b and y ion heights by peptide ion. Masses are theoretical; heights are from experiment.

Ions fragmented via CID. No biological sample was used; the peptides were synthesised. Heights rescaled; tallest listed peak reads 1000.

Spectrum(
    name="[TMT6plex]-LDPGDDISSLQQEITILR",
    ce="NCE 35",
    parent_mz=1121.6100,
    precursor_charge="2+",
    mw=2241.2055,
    mz_array=[343.254,458.281,502.335,612.355,615.419,727.382,744.461,842.409,844.447,872.520,892.973,950.487,955.493,1000.579,1042.525,1129.557,1200.695,1242.641,1287.727,1370.700,1400.811,1498.759,1515.838,1627.801,1630.865,1687.886,1740.885,1784.939,1841.933,1899.966,1955.017],
    intensity_array=[50,820,20,10,40,270,30,220,10,30,10,20,70,50,40,10,40,40,100,30,260,40,350,40,20,10,20,1000,10,40,10],
    assignment=["b1","b2","y4","b4","y5","b5","y6","b6","y15²⁺","y7","y16²⁺","y17²⁺","b7","y8","b8","b9","y10","b10","y11","b11","y12","b12","y13","b13","y14","y15","b14","y16","b15","y17","b16"]
)

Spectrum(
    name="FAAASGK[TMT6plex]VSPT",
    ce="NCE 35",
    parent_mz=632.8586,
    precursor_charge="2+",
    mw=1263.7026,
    mz_array=[217.118,219.113,290.150,304.150,361.187,380.742,403.219,409.253,431.753,448.219,452.769,481.287,488.287,505.241,523.806,524.803,559.324,573.329,760.477,817.498,862.498,904.530,961.567,975.567,1046.604,1048.599],
    intensity_array=[530,60,90,300,70,20,60,20,60,70,70,140,120,30,230,710,50,290,70,220,240,250,580,50,30,1000],
    assignment=["y2","b2","b3","y3","b4","y5²⁺","y4","y6²⁺","b7²⁺","b5","y7²⁺","b8²⁺","y8²⁺","b6","y9²⁺","b9²⁺","y10²⁺","b10²⁺","y5","y6","b7","y7","b8","y8","y9","b9"]
)

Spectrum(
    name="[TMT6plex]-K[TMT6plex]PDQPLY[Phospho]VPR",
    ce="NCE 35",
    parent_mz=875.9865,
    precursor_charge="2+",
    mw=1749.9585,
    mz_array=[272.172,371.240,587.428,614.270,690.870,727.354,740.404,788.931,799.508,824.407,927.566,952.465,1067.492,1137.703,1164.545,1380.733,1479.801],
    intensity_array=[30,10,520,20,60,20,50,20,1000,120,100,40,40,20,480,20,40],
    assignment=["y2","y3","b1","y4","b7²⁺","y5","b8²⁺","b9²⁺","b3","y6","b4","y7","y8","b6","y9","b7","b8"]
)

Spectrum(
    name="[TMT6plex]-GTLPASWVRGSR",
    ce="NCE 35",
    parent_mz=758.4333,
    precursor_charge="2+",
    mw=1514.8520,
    mz_array=[319.172,388.239,475.274,501.323,564.817,599.351,669.413,671.377,942.525,1015.543,1041.593,1128.627,1197.694,1341.748],
    intensity_array=[222,444,111,889,111,222,222,1000,222,778,222,222,222,444],
    assignment=["y3","b2","y4","b3","y10²⁺","b9²⁺","b5","b11²⁺","b7","y9","b8","y10","b9","b11"]
)

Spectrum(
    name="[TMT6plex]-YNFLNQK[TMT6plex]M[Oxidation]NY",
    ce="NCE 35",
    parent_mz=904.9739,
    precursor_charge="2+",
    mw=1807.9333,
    mz_array=[393.234,443.159,507.276,521.763,578.305,651.839,654.345,683.898,708.861,757.416,767.429,800.417,881.472,928.476,1009.530,1042.519,1155.603,1302.671,1366.788,1416.714],
    intensity_array=[407,37,407,37,37,19,519,1000,37,667,556,352,204,148,241,389,204,148,56,111],
    assignment=["b1","y3","b2","y6²⁺","y7²⁺","y8²⁺","b3","b7²⁺","y9²⁺","b8²⁺","b4","y4","b5","y5","b6","y6","y7","y8","b7","y9"]
)